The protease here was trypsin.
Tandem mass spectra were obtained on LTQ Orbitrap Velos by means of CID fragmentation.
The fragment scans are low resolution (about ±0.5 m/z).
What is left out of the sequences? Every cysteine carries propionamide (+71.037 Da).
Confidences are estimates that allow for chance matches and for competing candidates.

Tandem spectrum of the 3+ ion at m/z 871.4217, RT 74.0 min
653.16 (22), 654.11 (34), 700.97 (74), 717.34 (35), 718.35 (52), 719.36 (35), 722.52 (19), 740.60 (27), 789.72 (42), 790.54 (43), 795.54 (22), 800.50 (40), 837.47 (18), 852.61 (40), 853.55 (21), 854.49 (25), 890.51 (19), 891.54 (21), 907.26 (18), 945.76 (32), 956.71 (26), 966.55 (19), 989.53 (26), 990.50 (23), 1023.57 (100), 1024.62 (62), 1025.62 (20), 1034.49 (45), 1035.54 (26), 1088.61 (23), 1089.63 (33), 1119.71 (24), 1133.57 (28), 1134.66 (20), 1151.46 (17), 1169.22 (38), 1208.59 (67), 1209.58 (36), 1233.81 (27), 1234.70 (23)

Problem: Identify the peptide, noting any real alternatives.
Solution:
1) DKGWDVVAYVGDVGQGEDFSLVEK - almost certain

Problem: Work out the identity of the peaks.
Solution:
m/z 722.52: y6 or b14-H2O^2
m/z 740.60: y14^2
m/z 789.72: y15^2
m/z 795.54: b15^2
m/z 800.50: b7
m/z 837.47: y7
m/z 854.49: b8-NH3
m/z 907.26: y17^2
m/z 945.76: b18^2
m/z 956.71: y18^2
m/z 966.55: y8
m/z 1023.57: y9
m/z 1024.62: y9 iso1
m/z 1034.49: b9
m/z 1035.54: b9 iso1
m/z 1119.71: b21^2
m/z 1133.57: b10
m/z 1134.66: b10 iso1
m/z 1151.46: y10
m/z 1169.22: b22^2
m/z 1208.59: y11
m/z 1209.58: y11 iso1
m/z 1233.81: b23^2